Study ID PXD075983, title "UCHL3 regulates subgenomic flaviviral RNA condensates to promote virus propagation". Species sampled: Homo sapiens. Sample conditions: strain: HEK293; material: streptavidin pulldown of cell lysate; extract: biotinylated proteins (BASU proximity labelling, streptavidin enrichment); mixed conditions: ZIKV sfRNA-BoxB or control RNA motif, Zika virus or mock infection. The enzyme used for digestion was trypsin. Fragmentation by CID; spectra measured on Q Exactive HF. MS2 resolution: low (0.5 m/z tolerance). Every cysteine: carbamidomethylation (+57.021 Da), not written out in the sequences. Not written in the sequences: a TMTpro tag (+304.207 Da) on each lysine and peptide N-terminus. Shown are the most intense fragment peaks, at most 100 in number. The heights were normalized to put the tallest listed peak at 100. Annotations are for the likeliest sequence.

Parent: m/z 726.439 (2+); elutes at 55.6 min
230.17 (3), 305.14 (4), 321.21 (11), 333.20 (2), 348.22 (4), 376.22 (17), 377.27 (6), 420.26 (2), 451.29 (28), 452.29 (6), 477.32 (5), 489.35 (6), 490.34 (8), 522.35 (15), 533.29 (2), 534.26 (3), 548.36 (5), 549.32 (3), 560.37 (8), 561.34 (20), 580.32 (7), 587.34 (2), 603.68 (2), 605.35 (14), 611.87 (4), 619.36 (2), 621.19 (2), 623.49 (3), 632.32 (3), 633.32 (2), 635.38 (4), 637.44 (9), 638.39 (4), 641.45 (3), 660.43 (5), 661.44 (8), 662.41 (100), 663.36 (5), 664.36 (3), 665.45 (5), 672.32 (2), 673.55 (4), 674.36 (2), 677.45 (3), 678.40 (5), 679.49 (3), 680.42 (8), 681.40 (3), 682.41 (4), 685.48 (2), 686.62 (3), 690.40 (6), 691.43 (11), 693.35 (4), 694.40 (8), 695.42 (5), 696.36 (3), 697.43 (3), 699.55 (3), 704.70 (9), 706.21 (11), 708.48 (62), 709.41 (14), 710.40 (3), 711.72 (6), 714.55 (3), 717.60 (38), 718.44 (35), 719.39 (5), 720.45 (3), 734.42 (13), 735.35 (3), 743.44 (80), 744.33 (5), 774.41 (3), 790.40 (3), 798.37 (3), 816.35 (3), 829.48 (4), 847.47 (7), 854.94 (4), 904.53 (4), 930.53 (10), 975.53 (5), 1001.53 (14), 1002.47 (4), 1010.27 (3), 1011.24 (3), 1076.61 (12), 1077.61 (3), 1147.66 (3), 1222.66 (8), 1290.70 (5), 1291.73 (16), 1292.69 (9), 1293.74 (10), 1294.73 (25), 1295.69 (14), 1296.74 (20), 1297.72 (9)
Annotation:
451.29  y1
522.35  y2
718.44  y4
847.47  y5
975.53  y6
1076.61  y7
376.22  b1
477.32  b2
605.35  b3
734.42  b4
930.53  b6
1001.53  b7
829.48  y5-H2O
587.34  b3-H2O
348.22  a1
717.60  p-H2O++
377.27  b1 M+1
452.29  y1 M+1
719.39  y4 M+1
735.35  b4 M+1
1002.47  b7 M+1
1077.61  y7 M+1
Top candidate: ATQEPVAK
Posterior probability: 99%
Mods: only the fixed ones
Monoisotopic mass: 1450.8641 Da
Explained intensity: 27%
Bonds covered: 6 of 7
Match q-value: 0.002
Taxon: Homo sapiens
Order taken from the database: P5-V6